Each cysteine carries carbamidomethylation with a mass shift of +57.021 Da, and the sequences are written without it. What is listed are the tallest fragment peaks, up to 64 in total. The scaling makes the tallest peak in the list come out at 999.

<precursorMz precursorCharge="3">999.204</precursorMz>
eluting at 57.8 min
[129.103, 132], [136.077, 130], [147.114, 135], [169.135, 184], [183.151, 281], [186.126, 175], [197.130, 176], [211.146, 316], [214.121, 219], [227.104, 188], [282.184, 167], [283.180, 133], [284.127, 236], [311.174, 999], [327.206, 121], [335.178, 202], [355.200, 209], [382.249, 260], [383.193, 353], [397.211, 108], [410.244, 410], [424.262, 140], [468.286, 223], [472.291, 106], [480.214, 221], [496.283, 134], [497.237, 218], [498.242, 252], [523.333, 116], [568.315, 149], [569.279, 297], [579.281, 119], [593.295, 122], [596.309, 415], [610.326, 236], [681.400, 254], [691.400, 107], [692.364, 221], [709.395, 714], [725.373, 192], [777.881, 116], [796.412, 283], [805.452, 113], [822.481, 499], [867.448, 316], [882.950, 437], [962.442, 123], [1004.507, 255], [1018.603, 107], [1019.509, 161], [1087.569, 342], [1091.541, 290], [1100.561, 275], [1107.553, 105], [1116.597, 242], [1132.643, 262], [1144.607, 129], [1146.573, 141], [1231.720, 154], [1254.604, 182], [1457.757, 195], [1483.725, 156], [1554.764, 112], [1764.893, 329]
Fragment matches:
- 147.114: y1 +K
- 335.178: y3 +GM
- 498.242: y4 +Y
- 569.279: y5 +A
- 725.373: y7 +GV
- 796.412: y8 +A
- 867.448: y9 +A
- 1004.507: y10 +H
- 1091.541: y11 +S
- 1254.604: y12 +Y
- 1483.725: y14 +TQ
- 1554.764: y15 +A
- 777.881: y15++
- 1764.893: y17 +PI
- 882.950: y17++
- 1087.569: y21++
- 211.146: b2 +IP
- 397.211: b4 +EG
- 496.283: b5 +V
- 610.326: b6 +N
- 709.395: b7 +V
- 822.481: b8 +L
- 1018.603: b10 +PV
- 1132.643: b11 +N
- 1231.720: b12 +V
- 129.103: y1-H2O
- 593.295: b6-NH3
- 692.364: b7-NH3
- 805.452: b8-NH3
- 183.151: a2
- 468.286: a5
- 681.400: a7
- 169.135: int PV-CO
- 186.126: int VN-CO
- 197.130: int PV
- 214.121: int VN
- 227.104: int PE
- 282.184: int PIA
- 284.127: int PEG
- 311.174: int PVN
- 327.206: int NVL
- 383.193: int PEGV
- 410.244: int PVNV
- 424.262: int NVLP
- 480.214: int TQYS
- 497.237: int PEGVN
- 596.309: int PEGVNV
- 136.077: immonium Y
Candidates: {"IPEGVNVLPVNVPIATQYSHAAGVAYGMK": 0.99}
Molecular formula: C136H215N35O39S | Matched intensity: 83% | Bond coverage: 21 of 28 | Neutral mass: 2994.590 Da

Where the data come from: The digestion used trypsin. The fragmentation method was HCD, and the measurements were made on Orbitrap Fusion Lumos.